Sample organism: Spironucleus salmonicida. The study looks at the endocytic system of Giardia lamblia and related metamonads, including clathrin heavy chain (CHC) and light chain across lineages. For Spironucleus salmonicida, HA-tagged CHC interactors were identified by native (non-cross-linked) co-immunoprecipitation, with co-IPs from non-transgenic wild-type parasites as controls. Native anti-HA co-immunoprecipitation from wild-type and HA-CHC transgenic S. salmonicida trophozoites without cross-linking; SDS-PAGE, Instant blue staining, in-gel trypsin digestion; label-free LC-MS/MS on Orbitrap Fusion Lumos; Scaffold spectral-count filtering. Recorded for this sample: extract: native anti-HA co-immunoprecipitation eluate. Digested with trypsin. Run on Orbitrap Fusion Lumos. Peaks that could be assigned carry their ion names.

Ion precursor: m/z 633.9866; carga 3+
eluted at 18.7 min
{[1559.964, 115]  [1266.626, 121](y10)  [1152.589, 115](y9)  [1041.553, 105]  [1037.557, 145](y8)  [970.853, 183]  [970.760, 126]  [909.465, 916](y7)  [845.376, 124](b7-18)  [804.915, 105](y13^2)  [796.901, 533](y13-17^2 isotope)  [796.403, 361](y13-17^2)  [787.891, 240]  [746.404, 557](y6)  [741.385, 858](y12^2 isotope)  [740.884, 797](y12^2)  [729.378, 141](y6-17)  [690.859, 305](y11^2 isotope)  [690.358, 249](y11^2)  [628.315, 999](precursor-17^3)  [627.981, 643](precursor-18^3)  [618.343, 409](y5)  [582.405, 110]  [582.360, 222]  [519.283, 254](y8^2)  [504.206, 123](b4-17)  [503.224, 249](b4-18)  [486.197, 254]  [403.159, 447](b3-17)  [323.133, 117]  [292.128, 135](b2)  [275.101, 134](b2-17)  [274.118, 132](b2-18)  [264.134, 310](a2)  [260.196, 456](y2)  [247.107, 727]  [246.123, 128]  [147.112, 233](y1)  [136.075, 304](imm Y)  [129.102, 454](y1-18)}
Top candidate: QYQTLNDKYQTQEIK 99%
Theoretical neutral mass: 1898.9374 Da; Precursor error: +0.3 ppm; Share of listed intensity explained: 82%; Bond coverage: 11 of 14; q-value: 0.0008; Source protein: Uncharacterized protein (SS50377_16282, V6LT55); Residues: 103-117; Taxon: Spironucleus salmonicida; Residues whose order the peaks leave open: Q1-Y2, T11-E13